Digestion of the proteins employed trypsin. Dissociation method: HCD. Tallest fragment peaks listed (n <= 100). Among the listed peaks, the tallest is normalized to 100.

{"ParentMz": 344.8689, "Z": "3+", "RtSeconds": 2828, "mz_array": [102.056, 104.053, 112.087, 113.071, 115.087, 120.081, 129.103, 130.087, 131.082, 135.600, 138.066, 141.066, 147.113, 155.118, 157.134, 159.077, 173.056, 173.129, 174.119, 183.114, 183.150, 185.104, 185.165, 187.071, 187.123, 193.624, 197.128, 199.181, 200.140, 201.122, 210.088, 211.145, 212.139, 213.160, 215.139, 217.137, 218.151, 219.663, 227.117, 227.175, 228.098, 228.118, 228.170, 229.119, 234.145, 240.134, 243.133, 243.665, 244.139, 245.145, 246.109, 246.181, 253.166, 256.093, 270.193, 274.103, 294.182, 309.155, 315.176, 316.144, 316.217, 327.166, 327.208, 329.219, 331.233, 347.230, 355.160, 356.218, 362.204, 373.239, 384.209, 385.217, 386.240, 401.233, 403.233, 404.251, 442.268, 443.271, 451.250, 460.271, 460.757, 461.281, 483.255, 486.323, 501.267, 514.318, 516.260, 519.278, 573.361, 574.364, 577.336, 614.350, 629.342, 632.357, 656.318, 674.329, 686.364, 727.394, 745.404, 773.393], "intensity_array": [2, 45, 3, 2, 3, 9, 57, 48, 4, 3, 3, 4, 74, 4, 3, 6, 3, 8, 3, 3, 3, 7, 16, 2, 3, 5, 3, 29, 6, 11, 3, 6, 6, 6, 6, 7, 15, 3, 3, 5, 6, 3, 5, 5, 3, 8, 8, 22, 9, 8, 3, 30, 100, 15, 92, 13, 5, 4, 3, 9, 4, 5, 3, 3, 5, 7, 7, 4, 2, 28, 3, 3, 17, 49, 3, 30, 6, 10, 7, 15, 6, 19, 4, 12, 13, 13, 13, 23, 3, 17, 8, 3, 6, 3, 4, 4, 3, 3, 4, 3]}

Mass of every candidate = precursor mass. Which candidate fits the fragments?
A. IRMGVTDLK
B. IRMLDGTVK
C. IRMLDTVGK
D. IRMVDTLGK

B

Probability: 0.99
Fragment ions:
104.053	imm M
112.087	imm R-NH3
129.103	y1-H2O
130.087	y1-NH3
131.082	int. GT-CO
135.600	b2²⁺
141.066	int. GT-H2O
147.113	y1
159.077	int. GT
173.056	int. DG
174.119	y3²⁺
193.624	y4-H2O²⁺
201.122	b3²⁺
228.170	y2-H2O
229.119	int. LD
246.181	y2
253.166	b2-NH3
256.093	int. DGT-H2O
270.193	b2
274.103	int. DGT
315.176	b5²⁺
329.219	y3-H2O
347.230	y3
373.239	a3
384.209	b3-NH3
386.240	y4-H2O
401.233	b3
404.251	y4
451.250	y8-H2O²⁺
486.323	a4
501.267	y5-H2O
514.318	b4
516.260	int. RMLD
519.278	y5
614.350	y6-H2O
629.342	b5
632.357	y6
686.364	b6